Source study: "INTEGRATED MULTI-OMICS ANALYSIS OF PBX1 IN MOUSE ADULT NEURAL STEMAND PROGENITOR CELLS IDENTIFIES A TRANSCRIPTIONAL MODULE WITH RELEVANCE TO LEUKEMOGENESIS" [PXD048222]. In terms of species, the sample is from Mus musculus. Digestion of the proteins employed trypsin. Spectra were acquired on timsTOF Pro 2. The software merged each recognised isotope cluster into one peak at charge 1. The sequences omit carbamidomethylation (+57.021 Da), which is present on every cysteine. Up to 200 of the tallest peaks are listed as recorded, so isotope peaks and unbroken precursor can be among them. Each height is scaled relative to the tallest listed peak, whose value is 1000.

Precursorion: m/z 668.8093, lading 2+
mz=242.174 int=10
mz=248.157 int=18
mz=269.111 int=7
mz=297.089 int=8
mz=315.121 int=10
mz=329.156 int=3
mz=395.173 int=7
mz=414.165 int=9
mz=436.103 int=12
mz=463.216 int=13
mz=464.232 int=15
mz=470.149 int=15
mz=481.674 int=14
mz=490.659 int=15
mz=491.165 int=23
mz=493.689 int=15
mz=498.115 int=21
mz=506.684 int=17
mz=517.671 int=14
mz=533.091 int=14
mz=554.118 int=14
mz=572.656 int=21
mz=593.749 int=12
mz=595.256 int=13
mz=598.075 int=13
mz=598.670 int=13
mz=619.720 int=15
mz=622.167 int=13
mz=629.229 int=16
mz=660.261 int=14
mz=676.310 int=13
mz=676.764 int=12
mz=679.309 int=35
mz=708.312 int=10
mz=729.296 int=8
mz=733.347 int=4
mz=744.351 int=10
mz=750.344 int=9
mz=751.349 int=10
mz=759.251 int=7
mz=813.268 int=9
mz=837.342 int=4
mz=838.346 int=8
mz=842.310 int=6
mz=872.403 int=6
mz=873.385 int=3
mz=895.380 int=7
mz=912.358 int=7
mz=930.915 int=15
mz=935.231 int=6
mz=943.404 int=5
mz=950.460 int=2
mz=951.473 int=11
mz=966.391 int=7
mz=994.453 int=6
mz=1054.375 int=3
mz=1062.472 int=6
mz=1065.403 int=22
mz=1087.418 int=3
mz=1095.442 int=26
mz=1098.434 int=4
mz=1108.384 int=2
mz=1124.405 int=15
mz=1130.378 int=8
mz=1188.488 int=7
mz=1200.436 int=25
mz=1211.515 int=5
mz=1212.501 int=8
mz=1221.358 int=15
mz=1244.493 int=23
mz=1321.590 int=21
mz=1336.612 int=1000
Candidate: KLEEEEDSETK
Conf.: 90%
Close rivals: -
Mods: none | Chemical formula: C54H89N13O26 | Mass error: -0.1 ppm | Intensity explained: 60% | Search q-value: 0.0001 | Source protein: Vacuolar protein sorting-associated protein 33B (Vps33b, P59016) | Residues: 209-219 | Residues whose order the peaks leave open: K1-L2, E6-D7, S8-E9, T10-K11
Explained peaks:
mz,ion
248.157,y2
464.232,y4
708.312,y6
837.342,y7
873.385,b7
943.404,b8-NH3
966.391,y8
1095.442,y9
1336.612,parent